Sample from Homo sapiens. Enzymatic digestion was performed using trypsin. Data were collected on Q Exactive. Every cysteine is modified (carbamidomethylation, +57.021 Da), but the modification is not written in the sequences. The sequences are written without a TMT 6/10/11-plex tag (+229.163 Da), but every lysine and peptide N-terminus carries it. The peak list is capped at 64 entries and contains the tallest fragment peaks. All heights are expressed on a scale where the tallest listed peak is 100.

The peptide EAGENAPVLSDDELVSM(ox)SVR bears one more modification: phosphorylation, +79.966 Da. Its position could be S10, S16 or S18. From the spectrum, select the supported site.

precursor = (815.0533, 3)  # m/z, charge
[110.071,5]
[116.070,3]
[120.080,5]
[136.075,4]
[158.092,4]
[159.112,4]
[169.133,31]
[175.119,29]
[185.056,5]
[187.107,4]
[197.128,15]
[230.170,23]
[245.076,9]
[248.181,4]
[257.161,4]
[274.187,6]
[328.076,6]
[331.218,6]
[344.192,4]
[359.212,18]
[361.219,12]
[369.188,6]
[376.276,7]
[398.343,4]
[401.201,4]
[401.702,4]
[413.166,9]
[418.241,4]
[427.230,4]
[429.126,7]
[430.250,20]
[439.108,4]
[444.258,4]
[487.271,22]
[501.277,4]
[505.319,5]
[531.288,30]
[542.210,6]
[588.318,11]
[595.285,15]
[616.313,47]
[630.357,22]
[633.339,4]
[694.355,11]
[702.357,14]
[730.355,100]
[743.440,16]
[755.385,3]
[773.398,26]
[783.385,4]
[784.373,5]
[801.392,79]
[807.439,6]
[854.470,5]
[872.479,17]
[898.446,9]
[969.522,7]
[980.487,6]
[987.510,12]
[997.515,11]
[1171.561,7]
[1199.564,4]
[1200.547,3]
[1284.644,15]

It sits on S10: EAGENAPVLS(ph)DDELVSM(ox)SVR. The site that agrees with y5+ at 595.285, y6+ at 694.355 and y7+ at 807.439 is S10 and not S16. The ion evidence from y3+ at 361.219, y5+ at 595.285 and y6+ at 694.355 matches a modified S10 and not a modification on S18.

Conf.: 0.90
Peak assignments:
* 158.092 = y1-NH3+
* 159.112 = int. VS-CO
* 169.133 = int. PV-CO
* 175.119 = y1+
* 187.107 = int. VS
* 197.128 = int. PV
* 230.170 = intact tag
* 245.076 = int. DE
* 257.161 = y2-NH3+
* 274.187 = y2+
* 331.218 = a1+
* 344.192 = y3-NH3+
* 359.212 = b1+
* 361.219 = y3+
* 430.250 = b2+
* 444.258 = y4-CH4SO+
* 487.271 = b3+
* 531.288 = y5-CH4SO+
* 588.318 = a4+
* 595.285 = y5+
* 616.313 = b4+
* 630.357 = y6-CH4SO+
* 694.355 = y6+
* 702.357 = a5+
* 730.355 = b5+
* 743.440 = y7-CH4SO+
* 773.398 = a6+
* 783.385 = b6-H2O+
* 784.373 = b6-NH3+
* 801.392 = b6+
* 807.439 = y7+
* 872.479 = y8-CH4SO+
* 898.446 = b7+
* 969.522 = a8+
* 980.487 = b8-NH3+
* 987.510 = y9-CH4SO+
* 997.515 = b8+